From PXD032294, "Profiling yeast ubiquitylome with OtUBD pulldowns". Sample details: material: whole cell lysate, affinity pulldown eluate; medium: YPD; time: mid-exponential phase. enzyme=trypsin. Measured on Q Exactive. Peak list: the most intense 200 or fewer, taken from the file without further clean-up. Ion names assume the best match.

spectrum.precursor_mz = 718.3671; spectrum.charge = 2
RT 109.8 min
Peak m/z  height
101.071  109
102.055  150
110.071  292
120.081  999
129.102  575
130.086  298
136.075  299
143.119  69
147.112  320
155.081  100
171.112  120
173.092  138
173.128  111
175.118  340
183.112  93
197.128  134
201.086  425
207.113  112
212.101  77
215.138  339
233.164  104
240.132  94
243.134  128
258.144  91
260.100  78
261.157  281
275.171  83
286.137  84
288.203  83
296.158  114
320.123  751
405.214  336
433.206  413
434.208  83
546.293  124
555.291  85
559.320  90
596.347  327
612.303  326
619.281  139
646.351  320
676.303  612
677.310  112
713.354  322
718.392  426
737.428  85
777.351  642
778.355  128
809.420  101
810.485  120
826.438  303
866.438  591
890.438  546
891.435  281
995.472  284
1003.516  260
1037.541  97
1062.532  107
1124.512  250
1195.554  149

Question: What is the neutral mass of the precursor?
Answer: 1434.720 Da, found by subtracting 1.00728 from the m/z and multiplying the difference by 2.

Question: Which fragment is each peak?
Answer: [(147.11, "y1"), (261.16, "y3"), (619.28, "y6"), (676.30, "y7"), (777.35, "y8"), (890.44, "y9"), (1003.52, "y10"), (320.12, "b3"), (433.21, "b4"), (546.29, "b5"), (129.10, "y1-H2O"), (130.09, "y1-NH3"), (612.30, "y7-CH4SO"), (713.35, "y8-CH4SO"), (826.44, "y9-CH4SO"), (405.21, "a4"), (120.08, "imm(F)"), (434.21, "b4 13C"), (677.31, "y7 13C"), (778.36, "y8 13C"), (891.44, "y9 13C")]

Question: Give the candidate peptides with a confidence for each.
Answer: GDFLIITGPNM[+15.9949]GGK, probability 0.99

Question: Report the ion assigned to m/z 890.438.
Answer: That peak, m/z 890.438, is y9: the last 9 residues (ITGPNMGGK), charge 1+.

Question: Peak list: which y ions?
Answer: y1, y3, y6, y7, y8, y9 and y10.